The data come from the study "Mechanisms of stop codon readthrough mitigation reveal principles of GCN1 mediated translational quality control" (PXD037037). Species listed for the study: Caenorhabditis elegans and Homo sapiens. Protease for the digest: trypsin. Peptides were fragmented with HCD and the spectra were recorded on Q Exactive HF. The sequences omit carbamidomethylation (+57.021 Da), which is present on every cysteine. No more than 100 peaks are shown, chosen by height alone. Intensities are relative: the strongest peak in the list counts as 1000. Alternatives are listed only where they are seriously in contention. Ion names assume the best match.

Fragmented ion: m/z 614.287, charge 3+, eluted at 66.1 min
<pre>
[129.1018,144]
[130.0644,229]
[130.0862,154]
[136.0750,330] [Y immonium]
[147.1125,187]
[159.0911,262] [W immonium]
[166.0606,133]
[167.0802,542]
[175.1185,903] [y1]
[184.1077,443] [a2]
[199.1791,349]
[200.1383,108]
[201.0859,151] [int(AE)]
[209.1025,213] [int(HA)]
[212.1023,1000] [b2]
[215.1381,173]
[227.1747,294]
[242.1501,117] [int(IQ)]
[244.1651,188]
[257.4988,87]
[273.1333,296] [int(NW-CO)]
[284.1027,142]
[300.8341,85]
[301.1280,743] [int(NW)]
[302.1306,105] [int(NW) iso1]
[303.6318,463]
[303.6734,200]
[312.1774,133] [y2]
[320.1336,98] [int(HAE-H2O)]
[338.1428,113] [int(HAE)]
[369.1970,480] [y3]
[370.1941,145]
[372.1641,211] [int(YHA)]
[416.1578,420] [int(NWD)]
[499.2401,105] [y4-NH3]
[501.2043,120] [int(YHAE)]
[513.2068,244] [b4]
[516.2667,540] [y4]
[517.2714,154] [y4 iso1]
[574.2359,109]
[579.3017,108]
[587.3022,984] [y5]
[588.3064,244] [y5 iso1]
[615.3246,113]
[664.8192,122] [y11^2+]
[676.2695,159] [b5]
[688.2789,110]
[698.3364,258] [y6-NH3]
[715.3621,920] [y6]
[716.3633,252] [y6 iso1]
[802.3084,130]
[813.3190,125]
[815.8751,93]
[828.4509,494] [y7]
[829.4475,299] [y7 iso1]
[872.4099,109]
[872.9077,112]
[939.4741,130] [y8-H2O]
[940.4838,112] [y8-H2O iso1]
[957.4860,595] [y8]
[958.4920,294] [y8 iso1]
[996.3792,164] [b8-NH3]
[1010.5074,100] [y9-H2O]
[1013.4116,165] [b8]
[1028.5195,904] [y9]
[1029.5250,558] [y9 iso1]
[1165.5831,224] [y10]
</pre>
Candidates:
- PNWDYHAEIQAFGHR (prob. 99%)
Modifications: none
Molecular formula: C84H113N25O23
Bond coverage: 12 of 14
Species: Homo sapiens
Neutral mass: 1839.839 Da
Order not fixed by the main ion series: P1-N2, W3-D4